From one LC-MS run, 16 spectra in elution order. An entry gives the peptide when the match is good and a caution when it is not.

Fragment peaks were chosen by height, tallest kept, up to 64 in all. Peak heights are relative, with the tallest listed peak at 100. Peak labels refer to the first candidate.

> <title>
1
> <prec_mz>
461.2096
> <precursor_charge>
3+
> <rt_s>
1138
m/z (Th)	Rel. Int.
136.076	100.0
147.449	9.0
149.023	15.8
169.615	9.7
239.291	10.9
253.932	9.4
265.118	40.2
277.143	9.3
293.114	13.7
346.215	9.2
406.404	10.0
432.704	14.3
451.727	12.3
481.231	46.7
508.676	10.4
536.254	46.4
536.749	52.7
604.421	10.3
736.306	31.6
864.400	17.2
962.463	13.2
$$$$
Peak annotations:
imm(Y): 136.076
a2: 265.118
b2: 293.114
y7 2+: 432.704
y8 2+: 481.231
y9-H2O 2+: 536.254
y9-NH3 2+: 536.749
y6: 736.306
y7: 864.400
Ranking:
* YEQPKC(+57.02)DNTAR	0.90

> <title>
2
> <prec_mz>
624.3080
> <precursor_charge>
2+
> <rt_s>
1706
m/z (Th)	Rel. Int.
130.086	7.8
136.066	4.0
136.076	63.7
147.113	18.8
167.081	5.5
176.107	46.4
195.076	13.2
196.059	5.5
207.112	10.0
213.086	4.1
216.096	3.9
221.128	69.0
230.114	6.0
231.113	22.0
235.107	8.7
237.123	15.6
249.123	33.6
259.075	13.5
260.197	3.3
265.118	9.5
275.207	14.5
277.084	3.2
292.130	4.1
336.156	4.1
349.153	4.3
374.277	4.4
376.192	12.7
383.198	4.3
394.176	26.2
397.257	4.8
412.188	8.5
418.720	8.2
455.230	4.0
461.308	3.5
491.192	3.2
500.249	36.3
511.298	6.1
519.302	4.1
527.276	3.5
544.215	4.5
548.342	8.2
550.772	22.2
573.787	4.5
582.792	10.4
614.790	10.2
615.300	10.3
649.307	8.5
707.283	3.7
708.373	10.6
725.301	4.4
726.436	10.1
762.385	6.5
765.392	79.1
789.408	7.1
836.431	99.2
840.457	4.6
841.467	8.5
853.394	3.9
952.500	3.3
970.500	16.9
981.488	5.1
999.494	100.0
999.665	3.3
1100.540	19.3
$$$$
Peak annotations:
y1-NH3: 130.086
imm(Y): 136.076
y1: 147.113
internal-YA-CO: 207.112
a2: 221.128
b2-H2O: 231.113
internal-YA: 235.107
internal-TY-CO: 237.123
b2: 249.123
internal-TY: 265.118
y2: 275.207
internal-YAG: 292.130
internal-TYA: 336.156
y3: 374.277
y7 2+: 383.198
b3-H2O: 394.176
b3: 412.188
y8 2+: 418.720
y4: 461.308
y9 2+: 500.249
y5: 548.342
y10 2+: 550.772
precursor-H2O 2+: 615.300
y6: 708.373
y7: 765.392
y8: 836.431
y9-H2O: 981.488
y9: 999.494
y10: 1100.540
Ranking:
* FTYAGC(+57.02)SSVKK	0.99

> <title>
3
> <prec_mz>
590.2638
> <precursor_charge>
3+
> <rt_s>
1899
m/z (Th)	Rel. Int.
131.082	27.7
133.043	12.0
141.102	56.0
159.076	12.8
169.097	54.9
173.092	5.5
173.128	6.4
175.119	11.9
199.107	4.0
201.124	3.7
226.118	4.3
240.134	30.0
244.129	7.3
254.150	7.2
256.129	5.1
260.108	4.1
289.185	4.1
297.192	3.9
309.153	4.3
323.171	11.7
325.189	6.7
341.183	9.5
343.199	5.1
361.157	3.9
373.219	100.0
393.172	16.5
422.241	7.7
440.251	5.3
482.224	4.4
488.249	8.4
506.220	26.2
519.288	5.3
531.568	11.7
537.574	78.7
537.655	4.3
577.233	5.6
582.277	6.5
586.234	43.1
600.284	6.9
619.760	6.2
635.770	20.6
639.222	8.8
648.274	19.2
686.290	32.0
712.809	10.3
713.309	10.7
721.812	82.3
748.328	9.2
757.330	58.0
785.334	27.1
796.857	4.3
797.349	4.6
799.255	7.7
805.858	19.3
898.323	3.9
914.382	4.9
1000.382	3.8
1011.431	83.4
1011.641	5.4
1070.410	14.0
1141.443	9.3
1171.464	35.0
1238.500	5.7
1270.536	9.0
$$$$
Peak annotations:
a2: 131.082
imm(C(cam)): 133.043
internal-AP-CO: 141.102
b2: 159.076
internal-AP: 169.097
internal-AT: 173.092
internal-TV-CO: 173.128
y1: 175.119
internal-PT: 199.107
internal-TV: 201.124
internal-AAT-H2O: 226.118
internal-APA: 240.134
internal-AAT: 244.129
b3: 256.129
internal-VC(+57.02): 260.108
b4-H2O: 309.153
internal-PAAT: 341.183
internal-AATV: 343.199
internal-TVC(+57.02): 361.157
y3: 373.219
y6 2+: 393.172
internal-PAATV: 440.251
y4: 488.249
y8 2+: 506.220
y14 3+: 537.574
y9-H2O 2+: 577.233
y9 2+: 586.234
internal-PAATVC(+57.02): 600.284
y10 2+: 635.770
internal-PEHC(+57.02)D: 639.222
y5: 648.274
y11 2+: 686.290
y12-H2O 2+: 712.809
y12-H2O 2+ M+1: 713.309
y12 2+: 721.812
y13-H2O 2+: 748.328
y13 2+: 757.330
y6: 785.334
y14-H2O 2+: 796.857
y14-NH3 2+: 797.349
y14 2+: 805.858
y7: 914.382
y8: 1011.431
y9: 1171.464
y10: 1270.536
Ranking:
* SAPAATVC(+57.02)PEHC(+57.02)DPTR	0.99

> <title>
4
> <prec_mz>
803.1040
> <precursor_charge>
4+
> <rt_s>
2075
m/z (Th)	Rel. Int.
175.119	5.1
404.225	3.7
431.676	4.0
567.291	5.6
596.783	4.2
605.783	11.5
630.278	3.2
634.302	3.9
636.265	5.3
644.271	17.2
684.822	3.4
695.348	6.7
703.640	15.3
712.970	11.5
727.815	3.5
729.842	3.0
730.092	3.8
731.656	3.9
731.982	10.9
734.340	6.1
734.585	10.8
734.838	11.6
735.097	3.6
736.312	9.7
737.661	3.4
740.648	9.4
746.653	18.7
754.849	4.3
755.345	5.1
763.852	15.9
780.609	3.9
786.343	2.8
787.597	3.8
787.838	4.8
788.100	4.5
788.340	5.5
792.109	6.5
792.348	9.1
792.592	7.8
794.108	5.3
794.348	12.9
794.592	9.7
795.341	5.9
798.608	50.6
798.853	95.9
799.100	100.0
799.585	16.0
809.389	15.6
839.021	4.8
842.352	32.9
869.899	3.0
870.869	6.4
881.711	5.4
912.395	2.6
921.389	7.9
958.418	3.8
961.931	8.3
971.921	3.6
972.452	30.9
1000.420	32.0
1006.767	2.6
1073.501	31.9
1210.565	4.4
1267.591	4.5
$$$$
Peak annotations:
y1: 175.119
y3: 404.225
b6 2+: 431.676
y4: 567.291
y9-H2O 2+: 596.783
y9 2+: 605.783
y10 2+: 634.302
b11 2+: 644.271
y11 2+: 684.822
y5: 695.348
b20 3+: 712.970
y26 4+: 734.340
y26 4+ M+1: 734.585
y26 4+ M+2: 734.838
b13 2+: 736.312
b21 3+: 746.653
y13-H2O 2+: 754.849
y13-NH3 2+: 755.345
y13 2+: 763.852
precursor-H2O 4+: 798.608
precursor-NH3 4+: 798.853
precursor-NH3 4+ M+1: 799.100
y6: 809.389
b23 3+: 839.021
b15 2+: 842.352
y15 2+: 869.899
b16 2+: 870.869
b24 3+: 881.711
b17-H2O 2+: 912.395
b17 2+: 921.389
y17 2+: 961.931
b18 2+: 971.921
y7: 972.452
b19 2+: 1000.420
y8: 1073.501
y9: 1210.565
y10: 1267.591
Ranking:
* C(+57.02)DNC(+57.02)RRPGAAEPSPDGTTGHTYNQYTQR	0.99

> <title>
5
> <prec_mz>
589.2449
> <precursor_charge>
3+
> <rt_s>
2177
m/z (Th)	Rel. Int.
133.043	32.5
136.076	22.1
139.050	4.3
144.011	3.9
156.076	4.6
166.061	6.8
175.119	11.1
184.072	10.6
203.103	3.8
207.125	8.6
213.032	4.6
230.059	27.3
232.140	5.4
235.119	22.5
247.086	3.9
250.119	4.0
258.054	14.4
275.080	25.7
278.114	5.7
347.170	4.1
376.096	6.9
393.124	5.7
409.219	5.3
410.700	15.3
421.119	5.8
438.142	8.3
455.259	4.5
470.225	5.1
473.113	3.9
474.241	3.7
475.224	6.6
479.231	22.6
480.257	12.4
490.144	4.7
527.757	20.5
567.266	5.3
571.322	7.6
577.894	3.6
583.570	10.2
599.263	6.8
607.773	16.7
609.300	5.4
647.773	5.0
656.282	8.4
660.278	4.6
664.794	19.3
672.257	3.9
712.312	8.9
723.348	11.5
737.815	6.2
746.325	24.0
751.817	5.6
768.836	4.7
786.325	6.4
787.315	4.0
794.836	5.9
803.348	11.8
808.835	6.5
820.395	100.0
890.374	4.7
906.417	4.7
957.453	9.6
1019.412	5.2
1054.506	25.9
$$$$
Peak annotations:
a1: 133.043
imm(Y): 136.076
y1: 175.119
internal-PH-CO: 207.125
internal-PH: 235.119
a2: 247.086
internal-NY-CO: 250.119
b2-NH3: 258.054
b2: 275.080
internal-NY: 278.114
y3: 409.219
y7 2+: 410.700
b3-NH3: 421.119
b3: 438.142
y8-H2O 2+: 470.225
y8 2+: 479.231
y4: 480.257
y9 2+: 527.757
precursor-NH3 3+: 583.570
y10-NH3 2+: 599.263
y10 2+: 607.773
y5: 609.300
y11-NH3 2+: 656.282
y11 2+: 664.794
y6: 723.348
y12-NH3 2+: 737.815
y12 2+: 746.325
y13-NH3 2+: 794.836
y13 2+: 803.348
y7: 820.395
y8: 957.453
y9: 1054.506
Ranking:
* C(+57.02)NYNC(+57.02)PHPNEASFR	0.99

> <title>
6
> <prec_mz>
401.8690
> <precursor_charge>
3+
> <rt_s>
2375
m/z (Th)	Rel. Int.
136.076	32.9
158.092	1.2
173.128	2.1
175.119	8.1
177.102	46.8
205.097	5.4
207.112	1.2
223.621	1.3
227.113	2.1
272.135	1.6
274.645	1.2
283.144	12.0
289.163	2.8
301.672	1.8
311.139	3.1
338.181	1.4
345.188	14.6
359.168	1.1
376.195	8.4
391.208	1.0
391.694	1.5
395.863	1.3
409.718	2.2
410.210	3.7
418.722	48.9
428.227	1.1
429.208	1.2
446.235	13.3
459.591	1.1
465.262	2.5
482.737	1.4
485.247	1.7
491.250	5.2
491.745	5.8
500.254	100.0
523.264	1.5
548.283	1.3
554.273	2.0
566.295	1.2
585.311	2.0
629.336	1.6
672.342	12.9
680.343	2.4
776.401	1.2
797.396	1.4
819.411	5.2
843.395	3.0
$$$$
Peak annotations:
imm(Y): 136.076
y1-NH3: 158.092
y1: 175.119
a2: 177.102
b2: 205.097
y4 2+: 223.621
internal-FY-CO: 283.144
y5 2+: 301.672
internal-FY: 311.139
y6 2+: 345.188
internal-FSR: 391.208
precursor-H2O 3+: 395.863
y7-H2O 2+: 409.718
y7-NH3 2+: 410.210
y7 2+: 418.722
y4-H2O: 428.227
y4-NH3: 429.208
y4: 446.235
y8-H2O 2+: 491.250
y8-NH3 2+: 491.745
y8 2+: 500.254
internal-YFSR: 554.273
y5-NH3: 585.311
y6-NH3: 672.342
y7-NH3: 819.411
Ranking:
* GFYFSRPSSR	0.99

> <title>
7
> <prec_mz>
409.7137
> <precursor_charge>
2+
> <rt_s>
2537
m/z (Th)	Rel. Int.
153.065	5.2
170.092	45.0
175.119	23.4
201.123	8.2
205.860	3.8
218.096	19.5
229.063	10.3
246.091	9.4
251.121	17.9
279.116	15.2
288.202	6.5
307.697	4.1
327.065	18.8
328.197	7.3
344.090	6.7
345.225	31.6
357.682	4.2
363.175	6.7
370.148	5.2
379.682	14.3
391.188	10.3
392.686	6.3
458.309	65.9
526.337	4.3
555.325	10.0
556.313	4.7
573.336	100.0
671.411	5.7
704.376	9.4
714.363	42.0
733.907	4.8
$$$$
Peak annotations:
y1: 175.119
a2: 218.096
b2-NH3: 229.063
b2: 246.091
y2: 288.202
y3-NH3: 328.197
b3-NH3: 344.090
y3: 345.225
y4: 458.309
y5-H2O: 555.325
y5-NH3: 556.313
y5: 573.336
y6: 704.376
Ranking:
* NMDLGLR	0.99

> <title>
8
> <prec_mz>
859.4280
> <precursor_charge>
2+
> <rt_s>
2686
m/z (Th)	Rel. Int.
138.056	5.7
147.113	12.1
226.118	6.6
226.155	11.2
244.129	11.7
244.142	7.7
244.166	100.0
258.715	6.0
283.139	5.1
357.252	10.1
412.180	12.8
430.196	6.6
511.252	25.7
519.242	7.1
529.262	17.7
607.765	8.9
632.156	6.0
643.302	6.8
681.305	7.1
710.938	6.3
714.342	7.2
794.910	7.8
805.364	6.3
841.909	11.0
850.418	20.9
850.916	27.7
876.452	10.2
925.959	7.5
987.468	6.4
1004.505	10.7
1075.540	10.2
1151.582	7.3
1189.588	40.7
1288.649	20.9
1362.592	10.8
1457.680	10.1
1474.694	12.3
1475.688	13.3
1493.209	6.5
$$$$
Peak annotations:
y1: 147.113
y2-H2O: 226.155
internal-DK: 244.129
y2: 244.166
y3: 357.252
b4-H2O: 412.180
b4: 430.196
b5-H2O: 511.252
b5: 529.262
b11 2+: 607.765
b6: 643.302
b12 2+: 681.305
b7: 714.342
y14 2+: 794.910
precursor-H2O 2+: 850.418
precursor-NH3 2+: 850.916
y7: 876.452
y8-NH3: 987.468
y8: 1004.505
y9: 1075.540
y10: 1189.588
y11: 1288.649
b13-NH3: 1457.680
b13: 1474.694
b13 M+1: 1475.688
Ranking:
* EGDKVNAQEENFLPK	0.99

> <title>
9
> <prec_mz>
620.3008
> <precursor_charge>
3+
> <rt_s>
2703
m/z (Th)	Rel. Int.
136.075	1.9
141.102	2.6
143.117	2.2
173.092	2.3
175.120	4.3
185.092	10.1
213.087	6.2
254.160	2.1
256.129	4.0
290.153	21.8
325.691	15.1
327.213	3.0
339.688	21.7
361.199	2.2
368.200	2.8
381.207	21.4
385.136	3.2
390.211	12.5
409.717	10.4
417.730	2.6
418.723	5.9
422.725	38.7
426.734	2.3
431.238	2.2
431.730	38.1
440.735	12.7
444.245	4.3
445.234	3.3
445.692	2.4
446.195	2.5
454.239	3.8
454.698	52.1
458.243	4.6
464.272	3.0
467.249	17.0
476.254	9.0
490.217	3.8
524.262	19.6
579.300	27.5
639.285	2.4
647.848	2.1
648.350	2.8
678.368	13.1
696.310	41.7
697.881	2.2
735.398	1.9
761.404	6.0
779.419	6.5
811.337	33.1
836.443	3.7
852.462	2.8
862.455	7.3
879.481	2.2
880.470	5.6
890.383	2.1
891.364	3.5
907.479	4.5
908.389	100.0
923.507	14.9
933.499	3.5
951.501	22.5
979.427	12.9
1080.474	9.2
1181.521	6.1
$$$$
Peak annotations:
imm(Y): 136.075
a2: 143.117
internal-TA: 173.092
y1: 175.120
internal-PD-CO: 185.092
internal-PD: 213.087
b5 2+: 290.153
b3: 327.213
b6 2+: 339.688
y2: 361.199
b7-H2O 2+: 381.207
internal-PDGD: 385.136
b7 2+: 390.211
b8-H2O 2+: 431.730
b8 2+: 440.735
y7-H2O 2+: 445.692
y7-H2O 2+ M+1: 446.195
y7 2+: 454.698
b4: 464.272
b9-H2O 2+: 467.249
b9 2+: 476.254
y8 2+: 490.217
y3: 524.262
b5: 579.300
y4: 639.285
b6: 678.368
y5: 696.310
b7-H2O: 761.404
b7: 779.419
y6: 811.337
b8-H2O: 862.455
b8: 880.470
y7-H2O: 890.383
y7-NH3: 891.364
y7: 908.389
a9: 923.507
b9-H2O: 933.499
b9: 951.501
y8: 979.427
y9: 1080.474
y10: 1181.521
Ranking:
* GIRHDVTTAPDGDYWR	0.99

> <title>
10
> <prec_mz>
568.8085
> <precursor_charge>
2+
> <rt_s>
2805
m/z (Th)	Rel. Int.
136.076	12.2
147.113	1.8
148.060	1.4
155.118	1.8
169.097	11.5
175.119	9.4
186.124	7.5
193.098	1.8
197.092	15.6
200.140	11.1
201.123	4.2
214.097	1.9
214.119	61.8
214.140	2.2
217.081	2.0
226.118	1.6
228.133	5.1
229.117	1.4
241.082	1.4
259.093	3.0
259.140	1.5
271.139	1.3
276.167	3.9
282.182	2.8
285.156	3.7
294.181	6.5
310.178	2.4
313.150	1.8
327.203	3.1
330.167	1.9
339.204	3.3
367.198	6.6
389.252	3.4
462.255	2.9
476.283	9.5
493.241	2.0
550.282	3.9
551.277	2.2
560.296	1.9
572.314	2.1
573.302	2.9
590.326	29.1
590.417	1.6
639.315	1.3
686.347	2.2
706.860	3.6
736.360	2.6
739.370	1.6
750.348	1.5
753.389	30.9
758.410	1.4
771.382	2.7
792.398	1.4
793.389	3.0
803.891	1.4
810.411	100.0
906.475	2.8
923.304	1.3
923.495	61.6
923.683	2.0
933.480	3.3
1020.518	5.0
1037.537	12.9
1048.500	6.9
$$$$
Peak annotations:
imm(Y): 136.076
y1: 175.119
a2: 186.124
b2-NH3: 197.092
internal-NL-CO: 200.140
internal-SL: 201.123
b2: 214.119
internal-NL: 228.133
y2-NH3: 259.140
y2: 276.167
internal-NLG: 285.156
b3-NH3: 310.178
b3: 327.203
b4-NH3: 367.198
y3: 389.252
y8 2+: 462.255
y4: 476.283
precursor-NH3 2+: 560.296
y5-H2O: 572.314
y5-NH3: 573.302
y5: 590.326
y6-NH3: 736.360
y6: 753.389
y7-H2O: 792.398
y7-NH3: 793.389
y7: 810.411
y8-NH3: 906.475
y8: 923.495
y9-NH3: 1020.518
y9: 1037.537
Ranking:
* VNLGYNSLTR	0.99

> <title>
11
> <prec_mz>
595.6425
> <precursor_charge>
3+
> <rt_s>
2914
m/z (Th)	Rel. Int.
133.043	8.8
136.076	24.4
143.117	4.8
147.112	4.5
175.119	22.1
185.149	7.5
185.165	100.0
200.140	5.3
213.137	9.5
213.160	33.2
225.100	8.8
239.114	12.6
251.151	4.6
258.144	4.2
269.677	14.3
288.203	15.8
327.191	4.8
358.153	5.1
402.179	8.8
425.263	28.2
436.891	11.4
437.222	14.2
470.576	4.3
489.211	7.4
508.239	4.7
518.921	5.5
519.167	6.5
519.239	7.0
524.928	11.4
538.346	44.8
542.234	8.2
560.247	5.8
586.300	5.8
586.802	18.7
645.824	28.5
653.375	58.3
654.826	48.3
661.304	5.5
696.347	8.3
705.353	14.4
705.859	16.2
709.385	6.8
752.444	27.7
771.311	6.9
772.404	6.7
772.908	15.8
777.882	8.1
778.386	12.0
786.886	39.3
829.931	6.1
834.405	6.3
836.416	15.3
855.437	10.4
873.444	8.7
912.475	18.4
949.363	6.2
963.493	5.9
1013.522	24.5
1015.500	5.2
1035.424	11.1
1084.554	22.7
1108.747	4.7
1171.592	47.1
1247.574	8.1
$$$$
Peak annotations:
imm(C(cam)): 133.043
imm(Y): 136.076
y1: 175.119
a2: 185.165
y3 2+: 213.137
b2: 213.160
internal-HS: 225.100
internal-TH: 239.114
internal-LH: 251.151
y4 2+: 269.677
y2: 288.203
y5 2+: 327.191
internal-YTH: 402.179
y3: 425.263
b8 2+: 437.222
internal-YTHS: 489.211
b9-H2O 2+: 508.239
y13 3+: 524.928
y4: 538.346
y10 2+: 586.300
y11-H2O 2+: 645.824
y5: 653.375
y11 2+: 654.826
y12-H2O 2+: 696.347
y12 2+: 705.353
y12 2+ M+1: 705.859
y6: 752.444
b7: 772.404
y13-H2O 2+: 777.882
y13-H2O 2+ M+1: 778.386
y13 2+: 786.886
y14 2+: 836.416
b8-H2O: 855.437
b8: 873.444
y7: 912.475
y8: 1013.522
y9: 1084.554
y10: 1171.592
b11: 1247.574
Ranking:
* LVYTHSATC(+57.02)VDLHLR	0.99

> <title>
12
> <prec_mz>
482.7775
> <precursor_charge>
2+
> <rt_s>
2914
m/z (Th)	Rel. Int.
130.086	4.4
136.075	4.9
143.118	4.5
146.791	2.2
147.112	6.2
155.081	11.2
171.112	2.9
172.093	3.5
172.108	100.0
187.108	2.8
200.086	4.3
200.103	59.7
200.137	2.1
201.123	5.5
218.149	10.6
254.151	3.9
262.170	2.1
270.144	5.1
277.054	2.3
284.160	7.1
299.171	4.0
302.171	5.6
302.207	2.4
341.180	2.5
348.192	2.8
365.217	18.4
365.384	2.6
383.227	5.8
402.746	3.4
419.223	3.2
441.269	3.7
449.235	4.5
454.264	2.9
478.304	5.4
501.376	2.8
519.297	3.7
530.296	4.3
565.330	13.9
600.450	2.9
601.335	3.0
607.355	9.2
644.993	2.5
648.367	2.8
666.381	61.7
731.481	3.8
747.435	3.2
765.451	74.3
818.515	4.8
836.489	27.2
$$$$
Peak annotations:
y1-NH3: 130.086
imm(Y): 136.075
internal-AV-CO: 143.118
y1: 147.112
internal-AV: 171.112
a3: 172.108
b3: 200.103
b4: 299.171
y6 2+: 383.227
y5-H2O: 648.367
y5: 666.381
y6-H2O: 747.435
y6: 765.451
y7: 836.489
Ranking:
* AGAVKDYIK	0.90

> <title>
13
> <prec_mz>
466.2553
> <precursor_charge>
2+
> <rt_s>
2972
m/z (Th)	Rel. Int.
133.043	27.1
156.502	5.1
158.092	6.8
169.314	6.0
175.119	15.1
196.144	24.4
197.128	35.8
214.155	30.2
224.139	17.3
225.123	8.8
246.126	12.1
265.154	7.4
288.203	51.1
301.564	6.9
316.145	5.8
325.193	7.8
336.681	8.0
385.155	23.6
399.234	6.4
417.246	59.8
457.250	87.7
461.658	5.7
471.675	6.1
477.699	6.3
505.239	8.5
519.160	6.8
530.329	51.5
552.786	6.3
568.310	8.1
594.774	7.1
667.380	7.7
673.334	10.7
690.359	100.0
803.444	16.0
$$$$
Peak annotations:
imm(C(cam)): 133.043
y1-NH3: 158.092
y1: 175.119
a2: 214.155
b2-H2O: 224.139
b2-NH3: 225.123
y2: 288.203
y5-H2O 2+: 336.681
b3-NH3: 385.155
y3-H2O: 399.234
y3: 417.246
precursor-H2O 2+: 457.250
y4: 530.329
y5-NH3: 673.334
y5: 690.359
y6: 803.444
Ranking:
* QLC(+57.02)LELR	0.99

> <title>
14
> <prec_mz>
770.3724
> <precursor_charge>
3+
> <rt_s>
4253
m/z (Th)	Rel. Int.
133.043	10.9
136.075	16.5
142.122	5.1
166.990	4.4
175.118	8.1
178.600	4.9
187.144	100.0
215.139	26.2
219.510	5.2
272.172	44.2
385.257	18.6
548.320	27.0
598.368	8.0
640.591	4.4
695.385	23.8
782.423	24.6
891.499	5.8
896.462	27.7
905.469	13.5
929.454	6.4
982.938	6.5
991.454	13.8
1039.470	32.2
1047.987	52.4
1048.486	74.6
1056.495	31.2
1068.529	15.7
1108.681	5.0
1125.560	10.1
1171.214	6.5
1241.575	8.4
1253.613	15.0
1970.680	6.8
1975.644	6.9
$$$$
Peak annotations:
imm(C(cam)): 133.043
imm(Y): 136.075
y1: 175.118
a2: 187.144
b2: 215.139
y2: 272.172
y3: 385.257
y4: 548.320
b5: 598.368
y5: 695.385
y6: 782.423
y7: 896.462
b7: 905.469
y15-NH3 2+: 982.938
y15 2+: 991.454
y8-NH3: 1039.470
y16 2+: 1047.987
y16 2+ M+1: 1048.486
y8: 1056.495
b8: 1068.529
b9: 1125.560
y10: 1241.575
b10: 1253.613
Ranking:
* TIINRFC(+57.02)YGQC(+57.02)NSFYIPR	0.50
* TILNRFC(+57.02)YGQC(+57.02)NSFYIPR	0.50
The sequence fits with Ile and with Leu.

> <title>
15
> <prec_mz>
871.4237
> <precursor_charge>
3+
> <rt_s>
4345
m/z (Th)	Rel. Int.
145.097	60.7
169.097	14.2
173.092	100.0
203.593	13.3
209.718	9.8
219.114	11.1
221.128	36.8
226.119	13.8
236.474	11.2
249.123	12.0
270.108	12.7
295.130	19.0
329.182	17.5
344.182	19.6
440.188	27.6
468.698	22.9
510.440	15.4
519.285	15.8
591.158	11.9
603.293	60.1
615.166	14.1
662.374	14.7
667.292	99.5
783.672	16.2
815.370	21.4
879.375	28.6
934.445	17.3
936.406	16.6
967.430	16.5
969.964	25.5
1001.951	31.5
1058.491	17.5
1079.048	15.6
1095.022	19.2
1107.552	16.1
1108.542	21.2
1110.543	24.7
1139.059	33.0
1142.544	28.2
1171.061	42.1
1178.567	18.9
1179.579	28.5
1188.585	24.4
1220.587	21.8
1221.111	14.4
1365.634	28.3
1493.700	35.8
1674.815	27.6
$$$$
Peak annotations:
a2: 145.097
internal-PA: 169.097
b2: 173.092
internal-TF-CO: 221.128
internal-GPA: 226.119
internal-TF: 249.123
internal-GPD: 270.108
b4: 329.182
y7 2+: 440.188
y8 2+: 468.698
y5-CH4SO: 603.293
y5: 667.292
y7-CH4SO: 815.370
y7: 879.375
y8: 936.406
y17 2+: 1001.951
y18 2+: 1058.491
y20-CH4SO 2+: 1110.543
y21-CH4SO 2+: 1139.059
y20 2+: 1142.544
y21 2+: 1171.061
y22-CH4SO 2+: 1188.585
y22 2+: 1220.587
Ranking:
* TAVGPALAAYRLEDTFGPDPTM(+15.99)M(+15.99)R	0.90

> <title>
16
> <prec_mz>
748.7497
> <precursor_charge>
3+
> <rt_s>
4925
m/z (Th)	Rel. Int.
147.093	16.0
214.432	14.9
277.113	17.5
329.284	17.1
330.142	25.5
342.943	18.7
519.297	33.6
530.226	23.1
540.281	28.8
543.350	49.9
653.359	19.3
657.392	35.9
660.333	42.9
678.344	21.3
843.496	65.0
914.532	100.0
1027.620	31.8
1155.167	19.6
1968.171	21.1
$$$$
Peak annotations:
internal-SNQ: 330.142
internal-PLSNQ: 540.281
y5: 543.350
internal-PLSNQL: 653.359
y6: 657.392
b6-H2O: 660.333
b6: 678.344
y8: 843.496
y9: 914.532
y10: 1027.620
Ranking:
* QSTFTLPLSNQLASVNPSLVK	0.90

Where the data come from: The sample is from Mus musculus. For digestion, trypsin was used. Instrument: Q Exactive; fragmentation: HCD.